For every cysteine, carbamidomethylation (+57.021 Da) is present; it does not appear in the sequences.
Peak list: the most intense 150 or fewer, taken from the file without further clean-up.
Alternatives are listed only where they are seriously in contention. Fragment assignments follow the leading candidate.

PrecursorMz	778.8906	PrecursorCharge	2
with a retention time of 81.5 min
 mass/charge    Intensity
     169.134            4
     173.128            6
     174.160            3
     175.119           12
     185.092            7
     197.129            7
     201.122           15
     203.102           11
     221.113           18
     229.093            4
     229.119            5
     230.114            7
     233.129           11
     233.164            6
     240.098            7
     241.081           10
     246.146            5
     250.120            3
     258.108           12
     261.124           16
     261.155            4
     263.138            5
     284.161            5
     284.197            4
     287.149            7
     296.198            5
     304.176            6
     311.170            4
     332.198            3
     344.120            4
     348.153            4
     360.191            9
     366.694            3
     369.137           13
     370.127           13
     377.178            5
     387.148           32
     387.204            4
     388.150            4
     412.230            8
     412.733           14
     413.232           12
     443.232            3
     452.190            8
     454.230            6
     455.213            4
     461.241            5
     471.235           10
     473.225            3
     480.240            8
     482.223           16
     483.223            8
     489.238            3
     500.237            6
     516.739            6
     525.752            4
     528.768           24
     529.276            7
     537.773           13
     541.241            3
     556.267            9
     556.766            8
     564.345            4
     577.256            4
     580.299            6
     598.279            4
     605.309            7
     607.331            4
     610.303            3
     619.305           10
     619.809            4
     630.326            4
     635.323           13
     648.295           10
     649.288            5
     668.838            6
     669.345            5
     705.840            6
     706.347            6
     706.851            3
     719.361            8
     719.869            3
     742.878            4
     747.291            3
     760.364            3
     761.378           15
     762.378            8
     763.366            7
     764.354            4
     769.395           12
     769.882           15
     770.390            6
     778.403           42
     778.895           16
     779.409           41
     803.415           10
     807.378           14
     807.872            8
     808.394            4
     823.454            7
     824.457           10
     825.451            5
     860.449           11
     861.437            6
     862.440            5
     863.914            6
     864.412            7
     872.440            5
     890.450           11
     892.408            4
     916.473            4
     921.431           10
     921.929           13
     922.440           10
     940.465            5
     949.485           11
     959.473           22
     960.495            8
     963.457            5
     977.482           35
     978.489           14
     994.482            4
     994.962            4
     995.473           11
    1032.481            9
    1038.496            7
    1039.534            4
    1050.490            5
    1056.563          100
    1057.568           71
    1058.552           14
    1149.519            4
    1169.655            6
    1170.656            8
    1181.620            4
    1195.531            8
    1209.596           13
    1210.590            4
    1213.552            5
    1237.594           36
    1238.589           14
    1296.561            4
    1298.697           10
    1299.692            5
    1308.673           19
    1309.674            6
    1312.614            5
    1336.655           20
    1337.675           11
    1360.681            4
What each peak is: 221.11 [y2 +TT], 580.30 [y5 +PYV], 304.18 [b2 +FR], 635.32 [b5 +PSF], 803.42 [b7 +PA], 890.45 [b8 +S], 977.48 [b9 +S], 489.24 [b9(2+)], 537.77 [b10(2+) +P], 1237.59 [b11 +Y], 619.31 [b11(2+)], 1336.66 [b12 +V], 668.84 [b12(2+)], 719.36 [b13(2+) +T], 203.10 [y2-18], 807.38 [y8-18], 287.15 [b2-17], 471.24 [b4-17], 872.44 [b8-18], 959.47 [b9-18], 480.24 [b9-18(2+)], 528.77 [b10-18(2+)], 610.30 [b11-18(2+)], 607.33 [a5], 949.49 [a9], 1209.60 [a11], 1308.67 [a12], 769.88 [p-18(2+)], 348.15 [int SPY], 360.19 [int PYV], 461.24 [int PYVT], 619.81 [b11(2+)+i], 669.35 [b12(2+)+i], 719.87 [b13(2+)+i], 770.39 [p-18(2+)+i], 978.49 [b9+i], 1210.59 [a11+i], 1238.59 [b11+i], 1309.67 [a12+i]
Best hit: FRPSFPASSPYVTT
Estimated probability: 99%
Next best: none in contention
Modifications: none | Formula: C73H105N17O21 | Error: -0.3 ppm | Backbone bonds with an ion: 9 of 13 | Neutral mass: 1555.767 Da | Peptide ends: one end was not made by the enzyme | Order taken from the database: F1-R2, P3-F5, P6-A7

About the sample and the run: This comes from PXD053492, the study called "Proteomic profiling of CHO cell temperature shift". Material from Cricetulus griseus was analysed. Experimental condition: strain: CHO-K1 (monoclonal antibody producing); material: cells; medium: SFM-II; treatment: 37 °C (no shift). The protease here was trypsin. Acquisition: HCD on Orbitrap Eclipse.